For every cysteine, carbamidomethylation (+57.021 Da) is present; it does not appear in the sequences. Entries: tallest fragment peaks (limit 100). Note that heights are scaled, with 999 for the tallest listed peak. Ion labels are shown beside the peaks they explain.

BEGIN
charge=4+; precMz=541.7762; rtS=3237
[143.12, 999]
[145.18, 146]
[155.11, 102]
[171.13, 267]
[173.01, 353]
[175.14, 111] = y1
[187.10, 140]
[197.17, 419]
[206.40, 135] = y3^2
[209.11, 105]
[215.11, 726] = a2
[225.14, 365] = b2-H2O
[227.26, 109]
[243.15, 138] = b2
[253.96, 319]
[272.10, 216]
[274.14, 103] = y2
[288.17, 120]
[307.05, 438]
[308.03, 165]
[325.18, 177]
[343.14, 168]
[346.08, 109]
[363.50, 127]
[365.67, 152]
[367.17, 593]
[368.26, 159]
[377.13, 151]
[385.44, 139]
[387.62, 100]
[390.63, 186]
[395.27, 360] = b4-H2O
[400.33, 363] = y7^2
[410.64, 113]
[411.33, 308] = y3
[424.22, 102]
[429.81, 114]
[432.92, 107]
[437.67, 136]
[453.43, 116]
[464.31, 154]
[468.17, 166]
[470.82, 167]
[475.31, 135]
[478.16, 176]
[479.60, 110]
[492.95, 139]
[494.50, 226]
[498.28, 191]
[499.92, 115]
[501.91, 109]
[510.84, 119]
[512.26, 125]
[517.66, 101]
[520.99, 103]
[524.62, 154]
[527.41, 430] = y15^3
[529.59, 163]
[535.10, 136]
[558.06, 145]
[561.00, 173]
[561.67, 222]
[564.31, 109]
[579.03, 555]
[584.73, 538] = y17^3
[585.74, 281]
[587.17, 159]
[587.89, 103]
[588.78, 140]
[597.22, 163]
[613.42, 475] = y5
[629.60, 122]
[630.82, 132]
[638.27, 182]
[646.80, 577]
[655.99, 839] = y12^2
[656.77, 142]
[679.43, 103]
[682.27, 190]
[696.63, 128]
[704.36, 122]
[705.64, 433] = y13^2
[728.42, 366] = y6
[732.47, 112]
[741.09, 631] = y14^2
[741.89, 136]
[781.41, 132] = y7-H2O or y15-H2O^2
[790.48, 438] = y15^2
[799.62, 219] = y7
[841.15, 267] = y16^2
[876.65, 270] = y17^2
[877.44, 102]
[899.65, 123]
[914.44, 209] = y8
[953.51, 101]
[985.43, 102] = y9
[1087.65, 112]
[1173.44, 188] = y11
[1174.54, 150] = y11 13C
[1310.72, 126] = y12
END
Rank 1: ELGIATVAVHSTADADAMHVR (very strong, 99%)
Calculated monoisotopic mass: 2163.0743 Da; Precursor mass error: +0.7 ppm; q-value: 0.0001; Protein match: Biotin carboxylase (accC, A0A1S1P342); Species: Methylorubrum extorquens; Residues the ladder does not order: E1-L2, G3-I4, S11-T12, A17-M18

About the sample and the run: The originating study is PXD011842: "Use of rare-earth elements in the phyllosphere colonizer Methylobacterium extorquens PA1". Sample: Methylorubrum extorquens PA1. Sample details: strain: PA1; material: bacterial cells; setting: in planta (Arabidopsis thaliana phyllosphere). Protein digestion was performed with trypsin. Instrument and fragmentation method: Orbitrap Fusion, HCD. The fragment scans are low resolution (about ±0.5 m/z).